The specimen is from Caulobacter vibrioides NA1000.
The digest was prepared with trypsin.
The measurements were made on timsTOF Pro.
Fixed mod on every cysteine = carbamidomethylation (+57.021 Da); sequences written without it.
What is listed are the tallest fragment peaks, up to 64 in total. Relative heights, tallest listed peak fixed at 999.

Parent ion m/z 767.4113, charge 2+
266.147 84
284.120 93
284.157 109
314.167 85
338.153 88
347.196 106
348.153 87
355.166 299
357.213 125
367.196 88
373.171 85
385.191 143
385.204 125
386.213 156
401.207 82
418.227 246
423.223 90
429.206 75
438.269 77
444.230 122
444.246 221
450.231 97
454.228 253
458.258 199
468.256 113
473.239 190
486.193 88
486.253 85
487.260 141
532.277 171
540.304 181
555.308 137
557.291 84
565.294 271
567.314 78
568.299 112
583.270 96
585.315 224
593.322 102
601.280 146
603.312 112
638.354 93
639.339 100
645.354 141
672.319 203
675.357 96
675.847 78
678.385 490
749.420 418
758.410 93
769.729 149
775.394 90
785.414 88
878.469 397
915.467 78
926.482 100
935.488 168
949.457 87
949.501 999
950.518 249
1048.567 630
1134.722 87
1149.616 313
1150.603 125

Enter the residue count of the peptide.
Residues: 15.

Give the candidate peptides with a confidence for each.
* LAAETVAEALFAAEK	0.99

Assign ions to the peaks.
y9 at 949.50, y10 at 1048.57, y6 at 678.39, y7 at 749.42, y8 at 878.47, y11 at 1149.62, y5 at 565.29, y4 at 418.23, b6 at 585.32, a5 at 458.26, a4 at 357.21, b4 at 385.20, y3 at 347.20, y13++ at 675.36, b7-H2O at 638.35, prec-H2O++ at 758.41, b4-H2O at 367.20, b8 at 785.41, int. AAET at 373.17, b5 at 486.25, y4-NH3 at 401.21, b6-H2O at 567.31

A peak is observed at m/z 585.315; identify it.
Identity of m/z 585.315: b6 - the first 6 residues (LAAETV), charge 1+.

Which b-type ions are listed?
b4, b5, b6 and b8.

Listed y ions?
y3, y4, y5, y6, y7, y8, y9, y10, y11 and y13.

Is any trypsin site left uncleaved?
There are none.